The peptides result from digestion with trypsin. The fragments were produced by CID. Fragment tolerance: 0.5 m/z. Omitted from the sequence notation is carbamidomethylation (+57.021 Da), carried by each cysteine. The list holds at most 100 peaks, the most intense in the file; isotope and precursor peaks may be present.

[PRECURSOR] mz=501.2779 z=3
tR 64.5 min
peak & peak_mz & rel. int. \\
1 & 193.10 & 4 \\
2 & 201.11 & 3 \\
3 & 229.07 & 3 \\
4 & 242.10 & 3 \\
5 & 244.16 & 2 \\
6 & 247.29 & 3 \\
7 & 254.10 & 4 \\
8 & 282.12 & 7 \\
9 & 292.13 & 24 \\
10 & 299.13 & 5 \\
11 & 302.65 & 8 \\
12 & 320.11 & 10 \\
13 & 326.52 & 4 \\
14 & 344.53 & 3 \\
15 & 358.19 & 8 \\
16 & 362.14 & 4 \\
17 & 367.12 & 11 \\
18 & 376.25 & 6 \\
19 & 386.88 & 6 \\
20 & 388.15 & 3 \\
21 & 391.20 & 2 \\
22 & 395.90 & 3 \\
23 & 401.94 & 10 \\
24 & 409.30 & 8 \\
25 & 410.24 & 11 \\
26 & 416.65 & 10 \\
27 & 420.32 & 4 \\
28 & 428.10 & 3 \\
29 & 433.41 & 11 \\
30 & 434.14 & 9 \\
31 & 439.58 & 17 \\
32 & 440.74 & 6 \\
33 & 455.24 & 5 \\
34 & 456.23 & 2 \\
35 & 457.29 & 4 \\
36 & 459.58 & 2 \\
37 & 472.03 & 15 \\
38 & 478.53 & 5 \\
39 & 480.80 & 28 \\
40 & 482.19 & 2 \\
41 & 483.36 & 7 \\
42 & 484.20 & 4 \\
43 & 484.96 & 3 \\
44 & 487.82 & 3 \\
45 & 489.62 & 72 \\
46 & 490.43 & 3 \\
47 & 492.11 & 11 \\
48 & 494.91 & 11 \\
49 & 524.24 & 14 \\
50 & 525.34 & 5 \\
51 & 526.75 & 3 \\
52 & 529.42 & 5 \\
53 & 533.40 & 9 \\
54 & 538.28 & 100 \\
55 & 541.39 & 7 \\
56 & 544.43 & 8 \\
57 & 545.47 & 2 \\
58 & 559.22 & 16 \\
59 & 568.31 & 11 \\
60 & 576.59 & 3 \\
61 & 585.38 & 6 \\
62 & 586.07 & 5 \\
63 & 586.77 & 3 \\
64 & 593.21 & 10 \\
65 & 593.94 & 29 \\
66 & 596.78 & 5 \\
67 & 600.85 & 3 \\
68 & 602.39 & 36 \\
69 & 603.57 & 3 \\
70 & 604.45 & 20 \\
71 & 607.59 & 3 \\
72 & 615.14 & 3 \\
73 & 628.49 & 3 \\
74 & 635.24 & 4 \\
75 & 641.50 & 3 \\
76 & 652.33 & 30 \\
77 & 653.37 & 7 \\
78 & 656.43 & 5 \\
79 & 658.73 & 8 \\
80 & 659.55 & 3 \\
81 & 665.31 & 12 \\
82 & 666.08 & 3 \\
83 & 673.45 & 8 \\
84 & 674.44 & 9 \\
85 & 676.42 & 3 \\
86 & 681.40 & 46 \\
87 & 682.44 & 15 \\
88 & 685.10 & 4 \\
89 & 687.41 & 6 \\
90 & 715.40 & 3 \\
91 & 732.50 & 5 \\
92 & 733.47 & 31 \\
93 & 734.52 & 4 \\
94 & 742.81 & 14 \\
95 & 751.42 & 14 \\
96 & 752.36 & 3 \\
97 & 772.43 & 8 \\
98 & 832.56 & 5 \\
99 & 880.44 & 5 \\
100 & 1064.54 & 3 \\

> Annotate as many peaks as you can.
299.13 b3+
302.65 y5++
358.19 y6-H2O++
367.12 y6++
410.24 b4-NH3+
416.65 y7++
420.32 y3+
480.80 y8++
524.24 b5-H2O+
525.34 b5-H2O+ iso1
533.40 y4+
538.28 y9++
602.39 y10++
604.45 y5+
652.33 b6-H2O+
653.37 b6-H2O+ iso1
658.73 y11++
665.31 b12-H2O++
674.44 b12++
733.47 y6+
734.52 y6+ iso1
751.42 b7-H2O+
752.36 b7-H2O+ iso1
832.56 y7+

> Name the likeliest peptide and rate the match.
{"QGLQDQVEALK[Label:13C(6)15N(2)]EK[Label:13C(6)15N(2)]": "99%"}

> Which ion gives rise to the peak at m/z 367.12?
At m/z 367.12 the ion is y6++, which denotes the last 6 residues (EALKEK), charge 2+.

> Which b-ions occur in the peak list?
b3 and b12.

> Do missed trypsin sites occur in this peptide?
No.

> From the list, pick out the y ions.
y3, y4, y5, y6, y7, y8, y9, y10 and y11.